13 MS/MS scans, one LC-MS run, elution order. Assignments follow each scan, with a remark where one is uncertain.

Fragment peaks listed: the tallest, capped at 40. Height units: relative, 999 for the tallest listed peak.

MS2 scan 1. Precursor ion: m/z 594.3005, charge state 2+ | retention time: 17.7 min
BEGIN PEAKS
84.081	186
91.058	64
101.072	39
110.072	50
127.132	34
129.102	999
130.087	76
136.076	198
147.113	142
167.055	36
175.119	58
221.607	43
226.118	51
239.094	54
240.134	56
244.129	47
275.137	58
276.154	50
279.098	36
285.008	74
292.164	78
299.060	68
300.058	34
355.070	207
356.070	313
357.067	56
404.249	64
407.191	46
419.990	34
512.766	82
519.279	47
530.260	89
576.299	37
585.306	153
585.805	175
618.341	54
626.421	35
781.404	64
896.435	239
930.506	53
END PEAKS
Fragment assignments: 84.081 [imm(K-NH3)], 129.102 [y1-H2O], 130.087 [y1-NH3], 136.076 [imm(Y)], 147.113 [y1], 275.137 [b2-NH3], 276.154 [y2], 292.164 [b2], 404.249 [y3], 407.191 [b3], 512.766 [y8²⁺], 519.279 [y4], 618.341 [y5], 781.404 [y6], 896.435 [y7]
Potential peptides:
1. YKDYVDKEK, very strong
Molecular formula: C54H82N12O18; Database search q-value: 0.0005; Protein match: G patch domain-containing protein 8 (GPATCH8, Q9UKJ3); Residues: 115-123; Precursor neutral mass: 1186.586 Da

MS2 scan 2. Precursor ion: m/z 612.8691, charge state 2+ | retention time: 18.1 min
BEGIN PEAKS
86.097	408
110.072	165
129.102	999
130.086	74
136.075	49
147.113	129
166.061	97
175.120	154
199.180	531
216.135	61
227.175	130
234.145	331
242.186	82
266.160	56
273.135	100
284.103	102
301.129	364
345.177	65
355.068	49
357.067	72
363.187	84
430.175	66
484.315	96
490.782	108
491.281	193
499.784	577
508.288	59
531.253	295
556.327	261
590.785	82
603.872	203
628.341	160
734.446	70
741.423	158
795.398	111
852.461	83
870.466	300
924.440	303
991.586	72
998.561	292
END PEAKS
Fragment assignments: 86.097 [imm(L/I)], 110.072 [imm(H)], 129.102 [y1-H2O], 130.086 [y1-NH3], 147.113 [y1], 199.180 [a2], 216.135 [y2-H2O], 227.175 [b2], 234.145 [y2], 242.186 [internal-LK], 266.160 [internal-HK], 345.177 [y3-H2O], 363.187 [y3], 484.315 [b4], 490.782 [y8-H2O²⁺], 491.281 [y4], 499.784 [y8²⁺], 508.288 [internal-KELH], 556.327 [y9²⁺], 628.341 [y5], 741.423 [y6], 852.461 [y7-H2O], 870.466 [y7], 991.586 [b8], 998.561 [y8]
Potential peptides:
1. LLKELHKESK, very strong
Molecular formula: C55H97N15O16; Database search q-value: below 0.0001; Protein match: DNA-dependent protein kinase catalytic subunit (PRKDC, P78527); Residues: 3258-3267; Precursor neutral mass: 1223.724 Da

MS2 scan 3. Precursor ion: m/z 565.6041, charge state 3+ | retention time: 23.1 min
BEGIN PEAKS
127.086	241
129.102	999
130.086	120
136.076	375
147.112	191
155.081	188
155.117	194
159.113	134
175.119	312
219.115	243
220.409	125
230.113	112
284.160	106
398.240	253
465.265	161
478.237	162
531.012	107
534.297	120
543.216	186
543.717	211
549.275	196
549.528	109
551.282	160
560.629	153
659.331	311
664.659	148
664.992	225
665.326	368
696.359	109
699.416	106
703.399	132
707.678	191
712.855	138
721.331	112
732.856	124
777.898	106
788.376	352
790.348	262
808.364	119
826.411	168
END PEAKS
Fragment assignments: 129.102 [y1-H2O], 130.086 [y1-NH3], 147.112 [y1], 284.160 [y3-NH3], 398.240 [y4], 659.331 [y7], 721.331 [b8], 788.376 [y8], 790.348 [b9-H2O], 808.364 [b9]
Potential peptides:
1. AHSPAEGASVESSSPGPK, strong
Molecular formula: C70H111N21O28; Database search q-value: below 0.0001; Protein match: Folliculin (FLCN, Q8NFG4); Residues: 60-77; Precursor neutral mass: 1693.790 Da

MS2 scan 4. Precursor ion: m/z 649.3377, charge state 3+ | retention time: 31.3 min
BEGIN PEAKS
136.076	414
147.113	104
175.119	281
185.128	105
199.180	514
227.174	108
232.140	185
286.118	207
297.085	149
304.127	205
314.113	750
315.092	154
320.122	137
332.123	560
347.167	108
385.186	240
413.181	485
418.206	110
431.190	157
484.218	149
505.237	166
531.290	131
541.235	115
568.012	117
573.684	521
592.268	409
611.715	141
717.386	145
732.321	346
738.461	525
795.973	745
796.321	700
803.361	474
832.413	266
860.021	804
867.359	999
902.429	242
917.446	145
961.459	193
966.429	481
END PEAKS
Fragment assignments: 147.113 [y1], 185.128 [b2], 717.386 [y6]
Potential peptides:
1. IAELREELQM[+15.9949]DQQAKK, weak
Precursor neutral mass: 1944.991 Da

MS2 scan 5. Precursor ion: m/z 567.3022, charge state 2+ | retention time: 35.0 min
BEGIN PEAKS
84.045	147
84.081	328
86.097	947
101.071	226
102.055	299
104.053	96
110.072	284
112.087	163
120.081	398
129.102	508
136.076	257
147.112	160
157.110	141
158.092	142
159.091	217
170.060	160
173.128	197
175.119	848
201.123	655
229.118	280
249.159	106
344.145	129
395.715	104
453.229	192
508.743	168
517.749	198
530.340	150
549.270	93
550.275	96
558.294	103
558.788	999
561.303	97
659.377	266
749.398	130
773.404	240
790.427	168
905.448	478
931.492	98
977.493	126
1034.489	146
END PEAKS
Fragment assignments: 84.045 [imm(Q-NH3)], 86.097 [imm(L/I)], 101.071 [imm(Q)], 112.087 [imm(R-NH3)], 120.081 [imm(F)], 157.110 [y1-H2O], 158.092 [y1-NH3], 159.091 [imm(W)], 175.119 [y1], 558.294 [p-H2O²⁺], 558.788 [p-NH3²⁺], 773.404 [b6], 977.493 [y7]
Potential peptides:
1. RFQNLNWR, strong
Molecular formula: C51H76N18O12; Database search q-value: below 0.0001; Protein match: Opioid growth factor receptor (OGFR, Q9NZT2); Residues: 199-206; Precursor neutral mass: 1132.590 Da

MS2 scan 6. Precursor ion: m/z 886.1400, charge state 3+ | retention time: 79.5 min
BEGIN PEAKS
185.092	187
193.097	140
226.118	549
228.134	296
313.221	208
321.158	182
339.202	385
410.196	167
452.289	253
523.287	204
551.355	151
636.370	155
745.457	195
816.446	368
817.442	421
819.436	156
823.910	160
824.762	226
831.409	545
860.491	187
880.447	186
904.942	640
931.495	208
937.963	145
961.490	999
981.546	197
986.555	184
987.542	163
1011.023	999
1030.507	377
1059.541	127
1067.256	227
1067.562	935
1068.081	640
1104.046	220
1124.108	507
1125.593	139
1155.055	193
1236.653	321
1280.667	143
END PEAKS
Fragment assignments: 185.092 [b2], 226.118 [internal-PQ], 339.202 [internal-PQL], 410.196 [b4], 452.289 [internal-PQLL], 523.287 [b5], 551.355 [internal-PQLLV], 636.370 [b6], 831.409 [y16²⁺], 904.942 [y17²⁺], 931.495 [y8], 961.490 [y18²⁺], 1011.023 [y19²⁺], 1059.541 [y9], 1067.562 [y20²⁺], 1124.108 [y21²⁺], 1236.653 [y23²⁺]
Potential peptides:
1. PSPQLLVLFGSQTGTAQDVSERLGR, strong
Molecular formula: C115H190N34O38; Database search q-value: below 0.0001; Protein match: NADPH-dependent diflavin oxidoreductase 1 (NDOR1, Q9UHB4); Residues: 2-26; Precursor neutral mass: 2655.398 Da

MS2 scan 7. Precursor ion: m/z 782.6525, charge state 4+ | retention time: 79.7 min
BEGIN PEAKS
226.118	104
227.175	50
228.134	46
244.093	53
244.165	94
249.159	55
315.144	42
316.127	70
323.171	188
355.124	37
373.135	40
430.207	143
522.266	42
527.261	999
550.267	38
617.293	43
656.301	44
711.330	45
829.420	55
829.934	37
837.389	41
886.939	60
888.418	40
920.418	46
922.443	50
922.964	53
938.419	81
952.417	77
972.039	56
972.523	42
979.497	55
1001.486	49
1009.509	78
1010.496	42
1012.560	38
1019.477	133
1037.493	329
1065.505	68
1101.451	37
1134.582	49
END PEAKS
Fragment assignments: 227.175 [b2], 244.165 [y2], 829.420 [y15²⁺], 886.939 [y16²⁺], 922.443 [y17²⁺]
Potential peptides:
1. LILALQDEVSAMADGNEGPQSPFHHILPK, weak
Precursor neutral mass: 3126.581 Da
Looks chimeric with: APGTPTYSYVPPQW (2+, m/z 782.38): 226.118 [b3], 430.207 [y3], 527.261 [y4], 938.419 [b9], 1037.493 [b10]

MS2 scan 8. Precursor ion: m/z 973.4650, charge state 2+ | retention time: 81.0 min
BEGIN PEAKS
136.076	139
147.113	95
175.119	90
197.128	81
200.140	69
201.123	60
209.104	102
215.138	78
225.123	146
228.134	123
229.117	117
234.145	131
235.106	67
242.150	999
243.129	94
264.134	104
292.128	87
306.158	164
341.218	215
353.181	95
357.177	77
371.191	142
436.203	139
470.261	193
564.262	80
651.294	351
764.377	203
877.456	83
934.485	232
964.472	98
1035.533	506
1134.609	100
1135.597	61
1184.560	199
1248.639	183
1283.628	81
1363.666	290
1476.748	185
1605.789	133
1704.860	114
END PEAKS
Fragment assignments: 136.076 [imm(Y)], 175.119 [y1], 264.134 [a2], 292.128 [b2], 306.158 [y2], 964.472 [y8], 1184.560 [y10], 1283.628 [y11]
Potential peptides:
1. QYLEEVGYTDTILDMR, strong
Molecular formula: C85H132N20O30S; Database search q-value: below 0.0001; Protein match: Striatin-4 (STRN4, Q9NRL3); Residues: 180-195; Precursor neutral mass: 1944.915 Da
Looks chimeric with: LQVELDNVTGLLSQSDSK (2+, m/z 973.51): 147.113 [y1], 234.145 [y2], 242.150 [b2], 341.218 [b3], 436.203 [y4], 470.261 [b4], 564.262 [y5], 651.294 [y6], 764.377 [y7], 877.456 [y8], 934.485 [y9], 1035.533 [y10], 1248.639 [y12], 1363.666 [y13], 1476.748 [y14], 1605.789 [y15], 1704.860 [y16]

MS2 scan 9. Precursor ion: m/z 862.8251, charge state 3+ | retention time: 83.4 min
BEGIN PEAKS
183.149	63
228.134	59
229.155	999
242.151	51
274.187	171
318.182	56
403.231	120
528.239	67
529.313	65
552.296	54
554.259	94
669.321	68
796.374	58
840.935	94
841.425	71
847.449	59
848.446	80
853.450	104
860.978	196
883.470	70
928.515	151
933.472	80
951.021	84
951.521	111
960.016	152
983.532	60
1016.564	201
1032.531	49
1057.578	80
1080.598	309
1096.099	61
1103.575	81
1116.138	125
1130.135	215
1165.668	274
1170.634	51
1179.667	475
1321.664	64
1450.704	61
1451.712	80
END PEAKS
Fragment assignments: 228.134 [internal-QV], 229.155 [y2], 242.151 [internal-LQ], 552.296 [b9²⁺], 860.978 [b15²⁺], 933.472 [b7], 951.021 [b17-H2O²⁺], 951.521 [b17-NH3²⁺], 960.016 [b17²⁺], 1016.564 [b18²⁺], 1032.531 [b8], 1080.598 [b19²⁺], 1103.575 [b9], 1130.135 [b20²⁺], 1179.667 [b21²⁺]
Potential peptides:
1. LLREEEYVAPPRGPLPTLQVVPL, strong
Molecular formula: C120H196N30O33; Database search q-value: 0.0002; Protein match: E3 ubiquitin ligase TRAF3IP2 (TRAF3IP2, O43734); Residues: 552-574; Precursor neutral mass: 2585.453 Da

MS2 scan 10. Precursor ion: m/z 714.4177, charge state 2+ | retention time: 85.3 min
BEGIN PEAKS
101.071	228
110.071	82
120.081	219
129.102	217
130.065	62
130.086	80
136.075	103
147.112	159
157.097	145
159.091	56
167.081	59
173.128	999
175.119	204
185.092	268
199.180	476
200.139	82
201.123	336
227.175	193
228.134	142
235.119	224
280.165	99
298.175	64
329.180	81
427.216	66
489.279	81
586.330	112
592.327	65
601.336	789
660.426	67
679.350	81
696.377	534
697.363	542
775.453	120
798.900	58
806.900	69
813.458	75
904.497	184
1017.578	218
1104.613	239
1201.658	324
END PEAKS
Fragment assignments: 129.102 [y1-H2O], 130.086 [y1-NH3], 147.112 [y1], 199.180 [a2], 227.175 [b2], 280.165 [internal-LPS-H2O], 298.175 [internal-LPS], 427.216 [internal-PSLE], 592.327 [y11-H2O²⁺], 601.336 [y11²⁺], 660.426 [y6], 775.453 [y7], 904.497 [y8], 1017.578 [y9], 1104.613 [y10], 1201.658 [y11]
Potential peptides:
1. ILPSLEDTLSLVK, very strong
Molecular formula: C65H114N14O21; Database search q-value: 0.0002; Protein match: tRNA-dihydrouridine(20) synthase [NAD(P)+]-like (DUS2, Q9NX74); Residues: 158-170; Precursor neutral mass: 1426.821 Da

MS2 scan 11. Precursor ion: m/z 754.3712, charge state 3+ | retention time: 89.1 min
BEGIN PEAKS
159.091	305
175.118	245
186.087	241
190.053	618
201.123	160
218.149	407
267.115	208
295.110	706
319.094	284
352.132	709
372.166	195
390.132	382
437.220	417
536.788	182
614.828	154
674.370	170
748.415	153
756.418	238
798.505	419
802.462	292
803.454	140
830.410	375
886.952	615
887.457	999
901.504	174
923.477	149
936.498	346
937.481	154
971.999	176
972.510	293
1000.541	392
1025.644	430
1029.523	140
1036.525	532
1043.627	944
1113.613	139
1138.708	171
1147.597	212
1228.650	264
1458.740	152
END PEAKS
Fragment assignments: 175.118 [y1], 190.053 [b1], 319.094 [b2], 390.132 [b3], 536.788 [y8²⁺], 830.410 [y13²⁺], 886.952 [y14²⁺], 887.457 [y14²⁺ isotope], 971.999 [y16²⁺], 1036.525 [y17²⁺]
Potential peptides:
1. [+42.0106]-M[+15.9949]EAVLTEELDEEEQLLRR, strong
Molecular formula: C94H157N25O37S; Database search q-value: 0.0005; Protein match: Deubiquitinase OTUD6B (OTUD6B, Q8N6M0); Residues: 1-18; Precursor neutral mass: 2260.092 Da

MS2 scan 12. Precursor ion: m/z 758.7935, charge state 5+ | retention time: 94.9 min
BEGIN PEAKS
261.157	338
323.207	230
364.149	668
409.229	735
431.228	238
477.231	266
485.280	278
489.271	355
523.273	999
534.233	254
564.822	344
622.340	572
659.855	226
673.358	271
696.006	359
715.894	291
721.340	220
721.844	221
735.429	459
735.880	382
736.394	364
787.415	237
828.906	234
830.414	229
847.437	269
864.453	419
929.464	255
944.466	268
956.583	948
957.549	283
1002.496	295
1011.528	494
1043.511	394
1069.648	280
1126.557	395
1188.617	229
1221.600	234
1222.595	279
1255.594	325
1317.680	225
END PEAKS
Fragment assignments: 261.157 [internal-FI], 323.207 [internal-PPK], 364.149 [b3], 409.229 [y3], 477.231 [b4], 489.271 [internal-FILD], 523.273 [y4], 622.340 [y5], 721.340 [y11²⁺], 721.844 [y11²⁺ isotope], 735.429 [y6], 847.437 [y7-NH3], 864.453 [y7], 1011.528 [y8], 1126.557 [y9], 1255.594 [y10]
Potential peptides:
1. SEFILDPPKPKPPAWFNGILTWEDFELVNPHR, strong
Molecular formula: C181H261N43O47; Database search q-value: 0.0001; Protein match: E3 ubiquitin-protein ligase HECTD1 (HECTD1, Q9ULT8); Residues: 2325-2356; Precursor neutral mass: 3788.931 Da

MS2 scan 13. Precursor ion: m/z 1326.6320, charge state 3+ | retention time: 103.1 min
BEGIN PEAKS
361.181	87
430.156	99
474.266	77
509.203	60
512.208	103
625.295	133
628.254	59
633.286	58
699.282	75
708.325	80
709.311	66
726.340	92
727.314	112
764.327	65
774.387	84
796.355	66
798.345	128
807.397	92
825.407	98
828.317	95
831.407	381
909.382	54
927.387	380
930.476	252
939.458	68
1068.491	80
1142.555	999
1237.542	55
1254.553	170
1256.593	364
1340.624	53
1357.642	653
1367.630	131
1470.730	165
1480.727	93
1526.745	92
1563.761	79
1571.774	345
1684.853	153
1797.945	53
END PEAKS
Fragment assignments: 361.181 [y3], 430.156 [internal-NEGE], 474.266 [y4], 509.203 [b4], 512.208 [internal-PGNNE], 625.295 [internal-PGNNEL], 727.314 [b6], 774.387 [y7], 798.345 [b7], 831.407 [y8], 909.382 [b8-H2O], 927.387 [b8], 930.476 [y9], 1142.555 [y11], 1256.593 [y12], 1340.624 [y13-NH3], 1357.642 [y13], 1470.730 [y14], 1571.774 [y15], 1684.853 [y16], 1797.945 [y17]
Potential peptides:
1. VMYDFAAEPGNNELTVNEGEIITITNPDVGGGWLEGR, strong
Molecular formula: C174H265N45O60S; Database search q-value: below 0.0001; Protein match: Sorting nexin-9 (SNX9, Q9Y5X1); Residues: 7-43; Precursor neutral mass: 3976.874 Da

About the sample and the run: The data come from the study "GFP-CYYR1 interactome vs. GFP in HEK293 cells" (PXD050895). The sample was taken from Homo sapiens. The study asks which proteins interact with the previously uncharacterised protein CYYR1. HEK293 cells were transfected with GFP-CYYR1 or GFP alone, and lysates were purified on GFP-Trap resin and compared by label-free quantitative proteomics, with five biological replicates per condition. GFP-Trap pull-down from transfected HEK293 lysates, on-bead trypsin/LysC digestion, C18 StageTip desalting; nanoLC (50 cm C18, 91 min gradient) on Q Exactive HF-X, data-dependent top-20 HCD, label-free quantification. Protein digestion was performed with trypsin. Measured on Q Exactive HF-X (HCD).